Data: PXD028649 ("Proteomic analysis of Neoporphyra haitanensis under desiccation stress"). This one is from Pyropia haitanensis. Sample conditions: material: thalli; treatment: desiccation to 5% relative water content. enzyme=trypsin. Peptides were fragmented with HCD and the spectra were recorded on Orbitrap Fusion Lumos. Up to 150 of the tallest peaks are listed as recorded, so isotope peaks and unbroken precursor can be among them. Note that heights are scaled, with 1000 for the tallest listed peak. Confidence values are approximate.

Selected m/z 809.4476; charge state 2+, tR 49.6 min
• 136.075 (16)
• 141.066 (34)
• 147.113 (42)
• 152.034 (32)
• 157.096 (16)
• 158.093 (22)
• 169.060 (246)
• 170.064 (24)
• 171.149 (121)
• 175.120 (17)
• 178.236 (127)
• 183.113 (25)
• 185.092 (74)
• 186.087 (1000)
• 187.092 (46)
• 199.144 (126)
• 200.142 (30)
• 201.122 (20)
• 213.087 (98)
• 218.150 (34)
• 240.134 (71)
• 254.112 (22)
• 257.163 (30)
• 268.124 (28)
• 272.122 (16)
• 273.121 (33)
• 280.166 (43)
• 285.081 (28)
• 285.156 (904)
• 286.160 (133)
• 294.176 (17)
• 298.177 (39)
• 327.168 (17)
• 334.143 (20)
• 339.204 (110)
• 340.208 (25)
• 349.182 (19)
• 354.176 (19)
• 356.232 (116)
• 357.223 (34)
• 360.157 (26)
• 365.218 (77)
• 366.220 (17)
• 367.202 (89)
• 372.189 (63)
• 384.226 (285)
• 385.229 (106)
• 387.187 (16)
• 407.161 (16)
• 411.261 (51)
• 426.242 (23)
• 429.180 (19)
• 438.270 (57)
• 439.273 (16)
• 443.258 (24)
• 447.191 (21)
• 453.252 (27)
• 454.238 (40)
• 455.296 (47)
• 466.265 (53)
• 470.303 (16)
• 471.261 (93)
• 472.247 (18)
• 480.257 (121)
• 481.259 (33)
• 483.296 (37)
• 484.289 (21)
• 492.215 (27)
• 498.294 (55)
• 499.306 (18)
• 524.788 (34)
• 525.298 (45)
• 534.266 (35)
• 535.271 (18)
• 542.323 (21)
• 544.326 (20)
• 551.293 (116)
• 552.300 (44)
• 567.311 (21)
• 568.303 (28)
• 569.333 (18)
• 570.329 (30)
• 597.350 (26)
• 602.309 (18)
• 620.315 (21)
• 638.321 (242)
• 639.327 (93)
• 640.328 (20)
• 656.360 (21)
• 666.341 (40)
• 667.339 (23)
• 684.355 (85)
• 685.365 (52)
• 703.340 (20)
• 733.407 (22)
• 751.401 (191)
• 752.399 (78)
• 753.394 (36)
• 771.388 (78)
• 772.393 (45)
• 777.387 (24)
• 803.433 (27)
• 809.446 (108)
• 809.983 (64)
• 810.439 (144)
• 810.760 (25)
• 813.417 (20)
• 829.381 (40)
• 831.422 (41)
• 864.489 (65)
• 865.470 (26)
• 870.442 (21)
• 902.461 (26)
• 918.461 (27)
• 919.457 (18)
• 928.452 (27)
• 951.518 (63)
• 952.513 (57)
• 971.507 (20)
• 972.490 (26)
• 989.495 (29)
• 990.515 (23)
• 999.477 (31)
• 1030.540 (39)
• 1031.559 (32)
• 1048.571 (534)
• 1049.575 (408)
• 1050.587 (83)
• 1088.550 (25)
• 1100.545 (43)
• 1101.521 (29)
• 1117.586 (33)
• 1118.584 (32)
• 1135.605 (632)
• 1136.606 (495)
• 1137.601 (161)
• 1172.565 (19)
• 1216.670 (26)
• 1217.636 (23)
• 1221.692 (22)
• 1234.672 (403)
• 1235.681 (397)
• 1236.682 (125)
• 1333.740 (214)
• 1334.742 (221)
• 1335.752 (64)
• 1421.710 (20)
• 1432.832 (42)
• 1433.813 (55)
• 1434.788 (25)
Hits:
#1 GQVVVSPSILSADFAK 0.99
Molecular formula: C73H120N18O23 | Calculated mass: 1616.8774 Da | Precursor error: +2.0 ppm | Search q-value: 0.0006 | Measured neutral mass: 1616.881 Da | Stretches of unproven order: G1-Q2
Peaks accounted for: 147.113 is y1 +K, 218.150 is y2 +A, 365.218 is y3 +F, 480.257 is y4 +D, 551.293 is y5 +A, 638.321 is y6 +S, 751.401 is y7 +L, 864.489 is y8 +I, 951.518 is y9 +S, 1048.571 is y10 +P, 524.788 is y10^2, 1135.605 is y11 +S, 568.303 is y11^2, 1234.672 is y12 +V, 1333.740 is y13 +V, 1432.832 is y14 +V, 186.087 is b2 +GQ, 285.156 is b3 +V, 384.226 is b4 +V, 483.296 is b5 +V, 570.329 is b6 +S, 200.142 is y2-18, 201.122 is y2-17, 534.266 is y5-17, 620.315 is y6-18, 1030.540 is y10-18, 1031.559 is y10-17, 1117.586 is y11-18, 1216.670 is y12-18, 1217.636 is y12-17, 169.060 is b2-17, 268.124 is b3-17, 367.202 is b4-17, 466.265 is b5-17, 158.093 is a2, 257.163 is a3, 356.232 is a4, 455.296 is a5, 809.446 is precursor^2, 157.096 is int(SP-28), 171.149 is int(VV-28), 185.092 is int(SP), 199.144 is int(VV), 280.166 is int(PSI-18), 298.177 is int(PSI), 334.143 is int(ADF), 387.187 is int(LSAD), 411.261 is int(PSIL), 498.294 is int(PSILS), 569.333 is int(PSILSA), 170.064 is b2-17 M+1, 187.092 is b2 M+1, 286.160 is b3 M+1, 366.220 is y3 M+1, 385.229 is b4 M+1, 481.259 is y4 M+1, 535.271 is y5-17 M+1, 552.300 is y5 M+1, 639.327 is y6 M+1, 640.328 is y6 M+2, 752.399 is y7 M+1, 952.513 is y9 M+1, 1049.575 is y10 M+1, 1050.587 is y10 M+2, 1118.584 is y11-18 M+1, 1136.606 is y11 M+1, 1137.601 is y11 M+2, 1235.681 is y12 M+1, 1236.682 is y12 M+2, 1334.742 is y13 M+1, 1335.752 is y13 M+2